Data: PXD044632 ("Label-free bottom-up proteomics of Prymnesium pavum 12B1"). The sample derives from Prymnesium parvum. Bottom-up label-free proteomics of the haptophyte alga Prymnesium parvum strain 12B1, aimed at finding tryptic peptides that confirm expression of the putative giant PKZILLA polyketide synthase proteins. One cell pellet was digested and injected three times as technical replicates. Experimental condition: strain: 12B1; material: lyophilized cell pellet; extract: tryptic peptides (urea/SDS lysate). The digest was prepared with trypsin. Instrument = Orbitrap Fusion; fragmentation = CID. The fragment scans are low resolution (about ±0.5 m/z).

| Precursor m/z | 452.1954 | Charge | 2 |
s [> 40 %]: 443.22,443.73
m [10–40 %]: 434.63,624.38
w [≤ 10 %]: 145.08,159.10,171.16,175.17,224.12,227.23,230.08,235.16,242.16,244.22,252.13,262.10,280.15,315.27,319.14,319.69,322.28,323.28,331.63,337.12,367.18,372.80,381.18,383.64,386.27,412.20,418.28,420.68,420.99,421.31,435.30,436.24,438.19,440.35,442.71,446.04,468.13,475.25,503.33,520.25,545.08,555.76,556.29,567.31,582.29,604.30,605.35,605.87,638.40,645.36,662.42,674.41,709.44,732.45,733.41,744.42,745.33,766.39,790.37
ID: [+27.9949]-NHGMNFR
Estimated confidence: 90%
Modifications: formylation on the N-terminus; Molecular formula: C37H54N14O11S; Theoretical neutral mass: 902.3817 Da; Precursor mass error: -6.1 ppm; Protein's organism: Prymnesium parvum; Observed mass: 902.376 Da; Order taken from the database: N5-R7
Ions assigned: 252.13: a2, 262.10: b2-H2O, 280.15: b2, 337.12: b3, 381.18: y6++, 436.24: y3, 443.22: p-H2O++, 567.31: y4, 624.38: y5, 744.42: y6-NH3, 745.33: y6-NH3 isotope